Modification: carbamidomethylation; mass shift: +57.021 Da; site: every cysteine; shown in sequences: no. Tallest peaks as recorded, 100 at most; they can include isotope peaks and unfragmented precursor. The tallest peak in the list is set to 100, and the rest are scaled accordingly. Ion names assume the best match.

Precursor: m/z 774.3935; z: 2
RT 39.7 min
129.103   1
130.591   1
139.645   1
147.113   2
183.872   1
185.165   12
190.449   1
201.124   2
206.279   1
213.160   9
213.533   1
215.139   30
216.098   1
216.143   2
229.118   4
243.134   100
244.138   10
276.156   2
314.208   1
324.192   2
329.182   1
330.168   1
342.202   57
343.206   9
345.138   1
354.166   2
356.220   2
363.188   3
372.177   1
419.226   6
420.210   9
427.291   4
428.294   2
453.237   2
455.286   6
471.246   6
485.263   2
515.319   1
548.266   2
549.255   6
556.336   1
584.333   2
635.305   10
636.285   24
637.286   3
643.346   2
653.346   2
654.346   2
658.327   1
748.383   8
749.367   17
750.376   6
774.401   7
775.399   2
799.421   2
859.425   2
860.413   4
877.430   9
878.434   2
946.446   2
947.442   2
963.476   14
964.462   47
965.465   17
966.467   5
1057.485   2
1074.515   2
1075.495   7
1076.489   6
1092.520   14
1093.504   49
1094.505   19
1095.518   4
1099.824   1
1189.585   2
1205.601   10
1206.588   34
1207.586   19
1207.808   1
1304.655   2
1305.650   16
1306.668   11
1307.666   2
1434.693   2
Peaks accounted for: {"147.113": "y1 +K", "276.156": "y2 +Q[Deamidated]", "363.188": "y3 +S", "420.210": "y4 +G", "549.255": "y5 +E", "636.285": "y6 +S", "749.367": "y7 +L", "877.430": "y8 +Q", "964.462": "y9 +S", "1093.504": "y10 +E", "1206.588": "y11 +L", "1305.650": "y12 +V", "1434.693": "y13 +E", "243.134": "b2 +LE", "342.202": "b3 +V", "455.286": "b4 +L", "584.333": "b5 +E", "799.421": "b7 +SQ", "129.103": "y1-18", "859.425": "y8-18", "946.446": "y9-18", "1075.495": "y10-18", "324.192": "b3-18", "653.346": "b6-18", "215.139": "a2", "314.208": "a3", "427.291": "a4", "556.336": "a5", "774.401": "prec^2", "185.165": "internal VL-28", "201.124": "internal LS", "213.160": "internal VL", "216.098": "internal SQ", "229.118": "internal EV", "329.182": "internal SQL", "330.168": "internal LES", "471.246": "internal EVLE", "216.143": "a2 iso1", "244.138": "b2 iso1", "343.206": "b3 iso1", "428.294": "a4 iso1", "637.286": "y6 iso1", "750.376": "y7 iso1", "878.434": "y8 iso1", "947.442": "y9-18 iso1", "965.465": "y9 iso1", "966.467": "y9 iso2", "1094.505": "y10 iso1", "1095.518": "y10 iso2", "1207.586": "y11 iso1"}
What it could be:
1. LEVLESQLSEGSQ[Deamidated]K (confident, 99%)
Mods: deamidation on Q13
Calculated mass: 1546.7726 Da
Precursor mass error: -0.1 ppm
Share of listed intensity explained: 82%
From protein: Meiotic nuclear division protein 1 homolog (MND1, Q9BWT6)
Position in protein: 86-99
Measured neutral mass: 1546.772 Da

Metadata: The sample derives from Homo sapiens. The proteins were cleaved with trypsin. The method of fragmentation was HCD.